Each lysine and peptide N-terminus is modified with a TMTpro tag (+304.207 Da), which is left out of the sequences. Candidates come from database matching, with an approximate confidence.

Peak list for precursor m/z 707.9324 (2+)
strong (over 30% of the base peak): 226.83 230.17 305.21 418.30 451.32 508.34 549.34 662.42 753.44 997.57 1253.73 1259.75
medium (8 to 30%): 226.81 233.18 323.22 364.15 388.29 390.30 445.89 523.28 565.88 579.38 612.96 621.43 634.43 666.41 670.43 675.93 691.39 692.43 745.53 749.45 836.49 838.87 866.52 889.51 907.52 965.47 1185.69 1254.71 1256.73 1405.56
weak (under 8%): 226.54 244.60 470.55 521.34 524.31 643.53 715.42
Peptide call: IMISSAGK (prob. 0.99)
Modified residues: only the fixed ones
Elemental formula: C50[13C]14H113N11[15N]4O17S
Order taken from the database: none
Identified fragments:
mz,ion
451.32,y1
418.30,b1
549.34,b2
753.44,y5
305.21,tag ion
508.34,y2
997.57,y7
662.42,b3
836.49,b5
390.30,a1
749.45,b4
866.52,y6
666.41,y4
579.38,y3
907.52,b6
889.51,b6-H2O
521.34,a2

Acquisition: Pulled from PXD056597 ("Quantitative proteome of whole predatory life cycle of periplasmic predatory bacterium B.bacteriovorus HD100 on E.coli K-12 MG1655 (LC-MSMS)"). organism=Bdellovibrio bacteriovorus HD100. Sample conditions: strain: HD100 and K-12 MG1655; material: cell pellet; genotype: wild type; medium: Ca/HEPES buffer. Digestion enzyme: trypsin. The spectra were recorded on Orbitrap Fusion Lumos.